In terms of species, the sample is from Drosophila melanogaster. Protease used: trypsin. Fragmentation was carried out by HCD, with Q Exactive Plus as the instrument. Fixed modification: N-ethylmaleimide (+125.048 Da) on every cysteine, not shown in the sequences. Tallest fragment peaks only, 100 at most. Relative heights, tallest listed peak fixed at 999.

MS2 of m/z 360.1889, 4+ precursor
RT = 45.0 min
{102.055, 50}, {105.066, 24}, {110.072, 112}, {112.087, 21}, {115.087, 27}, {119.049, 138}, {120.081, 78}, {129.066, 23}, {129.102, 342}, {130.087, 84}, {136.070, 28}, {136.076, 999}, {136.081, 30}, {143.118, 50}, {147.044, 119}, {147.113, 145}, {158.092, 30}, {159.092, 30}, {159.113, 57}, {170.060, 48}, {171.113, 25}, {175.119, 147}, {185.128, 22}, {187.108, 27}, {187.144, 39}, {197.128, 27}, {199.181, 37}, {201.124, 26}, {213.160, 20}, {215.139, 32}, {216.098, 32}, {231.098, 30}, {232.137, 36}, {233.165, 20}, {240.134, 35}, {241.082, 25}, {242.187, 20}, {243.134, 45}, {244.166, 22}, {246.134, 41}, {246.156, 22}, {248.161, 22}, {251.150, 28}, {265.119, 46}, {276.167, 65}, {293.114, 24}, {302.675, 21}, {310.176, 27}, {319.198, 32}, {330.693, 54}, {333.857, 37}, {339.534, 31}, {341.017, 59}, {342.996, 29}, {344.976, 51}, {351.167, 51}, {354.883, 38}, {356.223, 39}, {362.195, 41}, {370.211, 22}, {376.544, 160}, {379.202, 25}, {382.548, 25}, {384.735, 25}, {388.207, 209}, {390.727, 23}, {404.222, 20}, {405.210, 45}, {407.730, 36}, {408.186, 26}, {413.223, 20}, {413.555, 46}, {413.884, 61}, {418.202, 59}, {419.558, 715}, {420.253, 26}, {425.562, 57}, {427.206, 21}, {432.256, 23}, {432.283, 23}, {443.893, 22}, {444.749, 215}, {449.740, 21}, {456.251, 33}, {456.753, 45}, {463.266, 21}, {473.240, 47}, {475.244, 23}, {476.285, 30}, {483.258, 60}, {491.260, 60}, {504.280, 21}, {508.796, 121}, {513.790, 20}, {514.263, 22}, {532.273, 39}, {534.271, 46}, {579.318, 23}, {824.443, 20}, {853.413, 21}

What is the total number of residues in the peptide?
Residue count: 11.

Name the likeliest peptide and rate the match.
YEEKIDRVETR
Match confidence: very high

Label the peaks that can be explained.
102.055: E immonium; 112.087: R-NH3 immonium; 136.076: Y immonium; 158.092: y1-NH3; 175.119: y1; 265.119: a2; 276.167: y2; 293.114: b2; 330.693: y5++; 339.534: y8+++; 379.202: y6-H2O++; 382.548: y9+++; 388.207: y6++; 405.210: y3; 425.562: y10+++; 444.749: y7++; 504.280: y4; 508.796: y8++

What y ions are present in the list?
y1, y2, y3, y4, y5, y6, y7, y8, y9 and y10.

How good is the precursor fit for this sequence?
Compared with the calculated m/z (360.1888), the error amounts to +0.4 ppm.